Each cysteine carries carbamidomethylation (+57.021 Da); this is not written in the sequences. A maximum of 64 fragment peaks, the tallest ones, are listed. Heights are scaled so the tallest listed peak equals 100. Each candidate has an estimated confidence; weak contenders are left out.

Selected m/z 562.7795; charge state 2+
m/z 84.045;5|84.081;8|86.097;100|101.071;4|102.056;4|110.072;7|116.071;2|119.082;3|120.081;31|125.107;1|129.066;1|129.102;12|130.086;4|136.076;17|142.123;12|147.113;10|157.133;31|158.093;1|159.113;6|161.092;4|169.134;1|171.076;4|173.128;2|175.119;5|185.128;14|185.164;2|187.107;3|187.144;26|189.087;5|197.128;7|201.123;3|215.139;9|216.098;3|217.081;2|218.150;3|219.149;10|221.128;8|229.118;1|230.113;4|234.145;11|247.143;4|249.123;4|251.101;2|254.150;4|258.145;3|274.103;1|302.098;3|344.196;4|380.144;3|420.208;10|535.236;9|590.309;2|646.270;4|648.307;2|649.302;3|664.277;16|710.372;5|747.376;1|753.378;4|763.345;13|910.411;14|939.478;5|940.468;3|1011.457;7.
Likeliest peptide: ITFVEDGESK
Reliability: 99%
Mods: none
Molecular formula: C49H77N11O19
Calculated monoisotopic mass: 1123.5397 Da
Error: +4.2 ppm
Matched intensity: 67%
Cleavages seen: 8 of 9
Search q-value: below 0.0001
Neutral mass: 1123.544 Da
Fragment matches: 84.045 immonium E-H2O; 84.081 immonium K-NH3; 86.097 immonium L/I; 102.056 immonium E; 120.081 immonium F; 129.102 y1-H2O; 130.086 y1-NH3; 147.113 y1; 187.144 a2; 189.087 ES-CO internal; 197.128 b2-H2O; 201.123 VE-CO internal; 215.139 b2; 217.081 ES internal; 219.149 FV-CO internal; 221.128 TF-CO internal; 229.118 VE internal; 234.145 y2; 247.143 FV internal; 249.123 TF internal; 274.103 GES internal; 302.098 EDG internal; 344.196 b3-H2O; 420.208 y4; 535.236 y5; 646.270 y6-H2O; 664.277 y6; 763.345 y7; 910.411 y8; 1011.457 y9

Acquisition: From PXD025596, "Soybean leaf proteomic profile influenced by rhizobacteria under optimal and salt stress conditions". Organism(s): Glycine max. Sample details: material: leaf; setting: growth chamber, vermiculite; time: 28 days after planting. Proteins were subjected to digestion with trypsin. Measured on Q Exactive HF.